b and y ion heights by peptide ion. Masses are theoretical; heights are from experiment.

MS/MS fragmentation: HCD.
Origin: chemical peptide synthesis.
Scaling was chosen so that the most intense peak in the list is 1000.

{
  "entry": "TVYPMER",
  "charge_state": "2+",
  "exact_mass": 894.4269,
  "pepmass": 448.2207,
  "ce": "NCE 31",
  "mz": [175.119,201.123,266.631,304.162,348.163,435.202,532.255,695.318,794.387],
  "abundance": [110,340,250,20,80,90,810,1000,30],
  "label": ["y1+","b2+","y4++","y2+","y5++","y3+","y4+","y5+","y6+"]
}

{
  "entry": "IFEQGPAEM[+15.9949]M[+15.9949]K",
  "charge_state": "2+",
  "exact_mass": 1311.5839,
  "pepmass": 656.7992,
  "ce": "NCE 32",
  "mz": [147.113,261.160,294.148,369.662,390.202,398.172,441.184,462.202,570.226,575.282,641.263,738.316,795.338,923.396,1052.439,1199.507],
  "abundance": [101,1000,236,157,225,79,337,124,247,34,146,551,910,101,214,45],
  "label": ["y1+","b2+","y2+","y6++","b3+","y7++","y3+","y8++","y4+","b5+","y5+","y6+","y7+","y8+","y9+","y10+"]
}

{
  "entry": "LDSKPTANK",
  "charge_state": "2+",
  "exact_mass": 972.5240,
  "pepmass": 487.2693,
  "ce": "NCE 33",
  "mz": [147.113,229.118,261.156,265.650,316.150,329.698,332.193,373.214,430.727,433.241,444.245,530.293,642.346,658.388,713.383,745.420,827.426,860.447],
  "abundance": [120,190,100,30,30,30,90,160,230,60,10,1000,10,70,30,230,20,220],
  "label": ["y1+","b2+","y2+","y5++","b3+","y6++","y3+","y7++","y8++","y4+","b4+","y5+","b6+","y6+","b7+","y7+","b8+","y8+"]
}

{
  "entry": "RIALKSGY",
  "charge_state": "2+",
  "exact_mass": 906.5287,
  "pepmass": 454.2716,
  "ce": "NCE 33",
  "mz": [182.081,239.103,270.192,291.708,326.135,335.224,341.230,363.735,567.314,582.409,638.351,669.441,726.462,751.435],
  "abundance": [760,510,30,30,160,390,200,410,30,1000,40,110,90,20],
  "label": ["y1+","y2+","b2+","b5++","y3+","b6++","b3+","b7++","y5+","b5+","y6+","b6+","b7+","y7+"]
}

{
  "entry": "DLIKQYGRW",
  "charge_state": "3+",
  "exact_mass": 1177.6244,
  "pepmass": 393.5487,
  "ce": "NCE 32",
  "mz": [205.097,229.118,342.202,361.198,418.220,419.222,475.764,581.283,598.356,709.342,837.437],
  "abundance": [100,130,10,50,430,380,70,650,30,1000,170],
  "label": ["y1+","b2+","b3+","y2+","y3+","y6++","y7++","y4+","b5+","y5+","y6+"]
}

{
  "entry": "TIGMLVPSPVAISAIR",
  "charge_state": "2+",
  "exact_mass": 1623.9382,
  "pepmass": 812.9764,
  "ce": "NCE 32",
  "mz": [175.119,215.139,272.160,403.201,413.761,446.272,505.803,516.285,615.353,630.393,826.515,913.547,1010.599,1109.668,1222.752,1410.814],
  "abundance": [10,30,90,60,20,10,10,40,20,10,30,20,1000,140,60,40],
  "label": ["y1+","b2+","b3+","b4+","y8++","y4+","y10++","b5+","b6+","y6+","y8+","y9+","y10+","y11+","y12+","y14+"]
}